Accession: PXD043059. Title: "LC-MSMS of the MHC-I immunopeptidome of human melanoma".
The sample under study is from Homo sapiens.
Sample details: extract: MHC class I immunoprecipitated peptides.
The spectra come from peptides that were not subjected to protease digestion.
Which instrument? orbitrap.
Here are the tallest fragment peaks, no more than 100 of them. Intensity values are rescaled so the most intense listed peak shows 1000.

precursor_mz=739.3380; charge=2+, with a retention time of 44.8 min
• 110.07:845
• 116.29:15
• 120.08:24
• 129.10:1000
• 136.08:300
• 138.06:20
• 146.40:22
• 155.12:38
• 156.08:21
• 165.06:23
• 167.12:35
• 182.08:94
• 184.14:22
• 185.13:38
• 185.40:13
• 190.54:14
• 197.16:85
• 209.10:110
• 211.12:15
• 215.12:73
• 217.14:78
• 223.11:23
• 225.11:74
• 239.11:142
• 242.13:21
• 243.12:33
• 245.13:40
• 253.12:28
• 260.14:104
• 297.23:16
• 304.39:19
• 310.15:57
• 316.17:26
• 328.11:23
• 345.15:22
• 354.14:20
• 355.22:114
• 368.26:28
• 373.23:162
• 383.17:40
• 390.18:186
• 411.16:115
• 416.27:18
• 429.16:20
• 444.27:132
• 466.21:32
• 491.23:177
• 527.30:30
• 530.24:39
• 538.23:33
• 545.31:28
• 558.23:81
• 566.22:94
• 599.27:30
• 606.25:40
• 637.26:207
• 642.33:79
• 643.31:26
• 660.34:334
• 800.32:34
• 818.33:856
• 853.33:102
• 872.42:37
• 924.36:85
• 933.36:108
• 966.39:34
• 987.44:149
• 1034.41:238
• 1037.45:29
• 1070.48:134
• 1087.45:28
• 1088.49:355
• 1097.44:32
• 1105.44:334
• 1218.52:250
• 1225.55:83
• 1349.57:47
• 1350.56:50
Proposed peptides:
1. KMIATDPDDTHAY | 99%
Chemical formula: C63H96N16O23S; Error: +4.0 ppm; Cleavages seen: 11 of 12; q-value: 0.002; Protein match: Collagen alpha-1(XII) chain (COL12A1, Q99715); Location: 1344-1356; Taxon: Homo sapiens; Residues whose order the peaks leave open: P7-D8
Fragment ions:
imm(H) 110.07
imm(Y) 136.08
y1 182.08
int. IA 185.13
int. HA 209.10
int. TH-28 211.12
int. MI-28 217.14
int. TH 239.11
b2-18 242.13
b2-17 243.12
int. MI 245.13
y2 253.12
b2 260.14
int. THA 310.15
int. MIA 316.17
int. DPD 328.11
int. DTH 354.14
b3-18 355.22
b3 373.23
y3 390.18
int. TDPD 429.16
b4 444.27
y4 491.23
b5-18 527.30
b5 545.31
int. PDDTH 566.22
y5 606.25
int. PDDTHA 637.26
b6-18 642.33
b6-17 643.31
b6 660.34
y7-18 800.32
y7 818.33
b8 872.42
y8 933.36
b9 987.44
y9 1034.41
b10-18 1070.48
y10-18 1087.45
b10 1088.49
y10 1105.44
y11 1218.52
b11 1225.55
y12 1349.57